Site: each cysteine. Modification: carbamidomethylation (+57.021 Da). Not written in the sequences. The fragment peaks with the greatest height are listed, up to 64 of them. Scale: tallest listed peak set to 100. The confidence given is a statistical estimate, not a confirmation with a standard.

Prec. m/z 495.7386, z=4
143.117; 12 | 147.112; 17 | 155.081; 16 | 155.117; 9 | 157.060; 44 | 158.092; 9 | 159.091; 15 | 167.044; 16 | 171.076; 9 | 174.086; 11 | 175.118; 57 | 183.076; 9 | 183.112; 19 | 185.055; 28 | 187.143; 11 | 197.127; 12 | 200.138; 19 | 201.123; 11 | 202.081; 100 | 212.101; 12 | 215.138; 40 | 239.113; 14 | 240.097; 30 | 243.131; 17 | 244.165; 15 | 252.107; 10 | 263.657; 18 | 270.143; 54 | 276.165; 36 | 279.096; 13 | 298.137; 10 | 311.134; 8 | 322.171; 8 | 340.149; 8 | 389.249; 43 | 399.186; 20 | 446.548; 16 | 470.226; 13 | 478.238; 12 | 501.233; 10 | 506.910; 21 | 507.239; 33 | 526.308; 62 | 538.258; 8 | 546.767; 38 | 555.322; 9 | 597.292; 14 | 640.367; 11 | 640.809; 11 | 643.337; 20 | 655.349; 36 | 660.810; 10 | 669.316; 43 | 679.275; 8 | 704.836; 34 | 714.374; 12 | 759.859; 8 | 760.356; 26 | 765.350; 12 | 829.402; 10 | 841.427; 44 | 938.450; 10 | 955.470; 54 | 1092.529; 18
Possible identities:
- SNLEQAGSTHNWEHITR (confidence 0.99)
Mods: none | Source protein: Aspartate aminotransferase (PTTT1_LOCUS37466, A0A8J9X9Q8) | Position in protein: 259-275 | Neutral mass: 1978.925 Da | Stretches of unproven order: S1-N2, L3-Q5
Identified fragments:
ion	m/z
b2	202.081
y4	526.308
y1	175.118
y7	955.470
y6	841.427
y3	389.249
y11^2+	669.316
int IT	215.138
y8^2+	546.767
y2	276.165
y5	655.349
y12^2+	704.836
b2-NH3	185.055
y13-NH3^2+	760.356
y8	1092.529
y4^2+	263.657
int LE	243.131
y11^3+	446.548
imm(W)	159.091
y9^2+	597.292
int TH	239.113
y12^3+	470.226
y7^2+	478.238
int IT-H2O	197.127
int IT-CO	187.143
a2	174.086
y10^2+	640.809
b3-NH3	298.137
int HN	252.107
y11-NH3^2+	660.810
y7-NH3	938.450
y1-NH3	158.092
y13-H2O^2+	759.859
y8-NH3^2+	538.258

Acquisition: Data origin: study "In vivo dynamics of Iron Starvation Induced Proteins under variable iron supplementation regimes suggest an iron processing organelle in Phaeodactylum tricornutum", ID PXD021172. Organism of origin: Phaeodactylum tricornutum. Sample conditions: material: cells. Enzyme: trypsin. Spectrometer: Q Exactive Plus.